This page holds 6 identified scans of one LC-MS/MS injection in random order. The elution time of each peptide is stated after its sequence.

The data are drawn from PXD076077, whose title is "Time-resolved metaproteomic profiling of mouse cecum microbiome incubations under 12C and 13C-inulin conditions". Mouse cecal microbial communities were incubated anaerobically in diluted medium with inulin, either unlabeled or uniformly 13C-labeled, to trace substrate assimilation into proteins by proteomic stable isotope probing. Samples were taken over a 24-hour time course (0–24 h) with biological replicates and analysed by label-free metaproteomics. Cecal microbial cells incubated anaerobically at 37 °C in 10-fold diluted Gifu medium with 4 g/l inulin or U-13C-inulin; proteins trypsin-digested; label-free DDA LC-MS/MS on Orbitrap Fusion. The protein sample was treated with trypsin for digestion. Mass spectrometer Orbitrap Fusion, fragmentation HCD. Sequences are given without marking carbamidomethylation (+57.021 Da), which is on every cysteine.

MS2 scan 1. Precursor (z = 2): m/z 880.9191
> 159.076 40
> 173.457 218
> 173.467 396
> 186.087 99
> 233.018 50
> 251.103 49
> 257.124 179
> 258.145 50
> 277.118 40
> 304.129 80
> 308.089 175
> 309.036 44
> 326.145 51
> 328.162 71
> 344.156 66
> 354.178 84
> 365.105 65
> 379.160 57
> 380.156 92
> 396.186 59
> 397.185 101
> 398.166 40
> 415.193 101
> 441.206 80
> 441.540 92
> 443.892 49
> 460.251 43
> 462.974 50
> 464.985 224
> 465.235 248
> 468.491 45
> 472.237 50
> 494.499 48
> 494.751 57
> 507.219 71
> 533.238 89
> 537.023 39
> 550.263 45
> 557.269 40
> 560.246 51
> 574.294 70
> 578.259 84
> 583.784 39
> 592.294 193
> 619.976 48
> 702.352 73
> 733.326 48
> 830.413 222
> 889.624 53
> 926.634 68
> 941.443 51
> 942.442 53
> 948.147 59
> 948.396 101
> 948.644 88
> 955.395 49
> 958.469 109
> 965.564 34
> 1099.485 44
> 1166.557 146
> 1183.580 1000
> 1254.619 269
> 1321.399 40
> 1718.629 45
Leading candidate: YSAGQAPQQGAQNGQQK (99%)
Annotation: 159.076 internal SA; 186.087 internal GQ; 251.103 b2+; 257.124 internal QQ; 258.145 y2-NH3+; 304.129 b3-H2O+; 328.162 internal AGQA; 344.156 internal SAGQ; 354.178 internal PQQ; 379.160 b4+; 460.251 y4+; 507.219 b5+; 550.263 a6+; 557.269 y5-NH3+; 560.246 b6-H2O+; 574.294 y5+; 578.259 b6+; 583.784 y11-NH3++; 592.294 y11++; 702.352 y6+; 830.413 y8+; 941.443 y9-NH3+; 942.442 y9-NH3+ isotope; 958.469 y9+; 1166.557 y11-NH3+; 1183.580 y11+; 1254.619 y12+
Recorded at 10.3 min

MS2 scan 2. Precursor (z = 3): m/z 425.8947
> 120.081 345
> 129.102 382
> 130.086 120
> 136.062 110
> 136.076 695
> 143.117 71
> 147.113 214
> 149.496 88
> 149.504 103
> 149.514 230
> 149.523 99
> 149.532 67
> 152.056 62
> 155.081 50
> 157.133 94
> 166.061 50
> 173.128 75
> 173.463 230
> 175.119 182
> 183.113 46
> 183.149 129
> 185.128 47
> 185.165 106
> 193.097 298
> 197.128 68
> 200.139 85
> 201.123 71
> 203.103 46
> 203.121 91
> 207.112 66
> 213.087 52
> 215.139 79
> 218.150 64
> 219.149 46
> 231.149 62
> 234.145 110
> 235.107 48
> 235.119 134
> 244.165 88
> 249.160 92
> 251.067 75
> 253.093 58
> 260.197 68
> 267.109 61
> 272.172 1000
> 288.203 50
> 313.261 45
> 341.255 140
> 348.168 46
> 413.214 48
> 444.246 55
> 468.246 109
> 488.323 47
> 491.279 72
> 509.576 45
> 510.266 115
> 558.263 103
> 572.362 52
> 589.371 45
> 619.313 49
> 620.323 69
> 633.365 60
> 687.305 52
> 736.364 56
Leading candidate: KIVFTEGNDPR (98%)
Annotation: 120.081 imm F; 175.119 y1+; 272.172 y2+; 313.261 a3+; 341.255 b3+; 488.323 b4+; 558.263 y5+; 589.371 b5+; 687.305 y6+
Recorded at 16.3 min

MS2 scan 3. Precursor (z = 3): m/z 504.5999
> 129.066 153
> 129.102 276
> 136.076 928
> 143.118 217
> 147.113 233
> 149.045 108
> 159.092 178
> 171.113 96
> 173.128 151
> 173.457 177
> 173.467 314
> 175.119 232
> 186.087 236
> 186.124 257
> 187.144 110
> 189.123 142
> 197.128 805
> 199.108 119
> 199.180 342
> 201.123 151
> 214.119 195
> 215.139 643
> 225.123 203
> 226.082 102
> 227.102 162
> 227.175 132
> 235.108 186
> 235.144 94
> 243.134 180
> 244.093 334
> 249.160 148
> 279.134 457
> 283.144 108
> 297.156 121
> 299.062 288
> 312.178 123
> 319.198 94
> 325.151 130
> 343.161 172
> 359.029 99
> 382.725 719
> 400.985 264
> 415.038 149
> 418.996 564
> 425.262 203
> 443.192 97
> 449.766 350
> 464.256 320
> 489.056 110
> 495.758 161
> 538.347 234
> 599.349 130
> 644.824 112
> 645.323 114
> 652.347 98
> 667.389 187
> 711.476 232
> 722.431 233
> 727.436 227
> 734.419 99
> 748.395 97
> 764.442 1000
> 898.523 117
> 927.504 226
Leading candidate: EIENVYPEILHR (99%)
Annotation: 136.076 imm Y; 175.119 y1+; 215.139 a2+; 225.123 b2-H2O+; 243.134 b2+; 312.178 y2+; 325.151 internal ENV-H2O; 343.161 internal ENV; 382.725 y6++; 425.262 y3+; 464.256 y7++; 538.347 y4+; 667.389 y5+; 764.442 y6+; 927.504 y7+
Recorded at 43.6 min

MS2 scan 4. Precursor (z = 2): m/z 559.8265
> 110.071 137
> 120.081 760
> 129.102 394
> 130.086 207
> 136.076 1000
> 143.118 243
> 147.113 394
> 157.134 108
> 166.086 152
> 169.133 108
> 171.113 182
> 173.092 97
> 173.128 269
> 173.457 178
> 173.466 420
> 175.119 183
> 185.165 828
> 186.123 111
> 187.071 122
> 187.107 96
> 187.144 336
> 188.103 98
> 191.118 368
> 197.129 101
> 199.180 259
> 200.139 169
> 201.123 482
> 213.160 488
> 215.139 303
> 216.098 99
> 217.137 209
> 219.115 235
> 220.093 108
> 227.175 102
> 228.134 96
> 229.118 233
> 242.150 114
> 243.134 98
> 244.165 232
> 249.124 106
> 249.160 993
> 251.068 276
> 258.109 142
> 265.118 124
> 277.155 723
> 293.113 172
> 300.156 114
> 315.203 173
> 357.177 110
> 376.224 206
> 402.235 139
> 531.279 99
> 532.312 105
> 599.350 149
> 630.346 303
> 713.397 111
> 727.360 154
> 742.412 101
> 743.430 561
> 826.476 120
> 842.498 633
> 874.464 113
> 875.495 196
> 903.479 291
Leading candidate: YLVIVESPAK (99%)
Annotation: 129.102 y1-H2O+; 130.086 y1-NH3+; 136.076 imm Y; 147.113 y1+; 200.139 y2-H2O+; 201.123 y2-NH3+; 249.160 a2+; 277.155 b2+; 315.203 y3+; 376.224 b3+; 402.235 y4+; 531.279 y5+; 630.346 y6+; 743.430 y7+; 842.498 y8+
Recorded at 35.2 min

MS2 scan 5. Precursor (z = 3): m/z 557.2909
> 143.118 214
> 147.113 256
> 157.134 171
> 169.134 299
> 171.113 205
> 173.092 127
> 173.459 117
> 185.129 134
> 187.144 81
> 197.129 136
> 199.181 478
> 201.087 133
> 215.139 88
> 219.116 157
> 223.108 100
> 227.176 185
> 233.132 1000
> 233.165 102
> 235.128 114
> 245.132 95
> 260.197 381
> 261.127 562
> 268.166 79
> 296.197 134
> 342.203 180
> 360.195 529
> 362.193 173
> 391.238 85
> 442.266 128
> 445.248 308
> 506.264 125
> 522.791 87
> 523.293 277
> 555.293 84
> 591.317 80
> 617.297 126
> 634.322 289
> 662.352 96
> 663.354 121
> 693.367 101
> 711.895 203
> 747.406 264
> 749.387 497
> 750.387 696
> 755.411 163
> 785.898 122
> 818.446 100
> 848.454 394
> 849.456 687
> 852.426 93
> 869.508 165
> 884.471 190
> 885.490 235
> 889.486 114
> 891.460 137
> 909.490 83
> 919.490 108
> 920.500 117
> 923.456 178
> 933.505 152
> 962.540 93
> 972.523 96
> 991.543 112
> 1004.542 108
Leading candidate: VAGTHDGITAIQMDIK (99%)
Annotation: 143.118 a2+; 147.113 y1+; 171.113 b2+; 260.197 y2+; 506.264 y4+; 617.297 y5-NH3+; 634.322 y5+; 747.406 y6+; 785.898 y15++; 818.446 y7+; 852.426 b9+; 919.490 y8+; 920.500 y8+ isotope; 923.456 b10+
Recorded at 39.5 min

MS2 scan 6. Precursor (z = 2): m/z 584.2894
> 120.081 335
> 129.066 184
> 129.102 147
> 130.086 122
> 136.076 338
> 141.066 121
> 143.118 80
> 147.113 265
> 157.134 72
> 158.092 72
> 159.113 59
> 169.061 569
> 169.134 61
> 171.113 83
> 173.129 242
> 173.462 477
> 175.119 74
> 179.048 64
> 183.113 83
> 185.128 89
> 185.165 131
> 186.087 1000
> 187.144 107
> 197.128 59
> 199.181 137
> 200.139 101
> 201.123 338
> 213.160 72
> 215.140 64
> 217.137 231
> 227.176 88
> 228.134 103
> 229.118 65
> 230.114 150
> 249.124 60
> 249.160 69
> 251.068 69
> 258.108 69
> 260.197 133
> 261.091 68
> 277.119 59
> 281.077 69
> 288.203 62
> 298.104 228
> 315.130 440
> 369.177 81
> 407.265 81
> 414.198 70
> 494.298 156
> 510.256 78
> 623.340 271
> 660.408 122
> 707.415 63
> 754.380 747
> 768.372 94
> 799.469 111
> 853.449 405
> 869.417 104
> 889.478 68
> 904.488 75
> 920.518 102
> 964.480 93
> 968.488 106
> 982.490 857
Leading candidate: GQEVMESFLK (99%)
Annotation: 120.081 imm F; 129.102 y1-H2O+; 130.086 y1-NH3+; 147.113 y1+; 158.092 a2+; 169.061 b2-NH3+; 186.087 b2+; 201.123 internal EV-CO; 229.118 internal EV; 230.114 internal QE-CO; 258.108 internal QE; 260.197 y2+; 261.091 internal ME; 298.104 b3-NH3+; 315.130 b3+; 369.177 y6-NH3++; 407.265 y3+; 414.198 b4+; 494.298 y4+; 623.340 y5+; 754.380 y6+; 853.449 y7+; 964.480 y8-H2O+; 982.490 y8+
Recorded at 44.8 min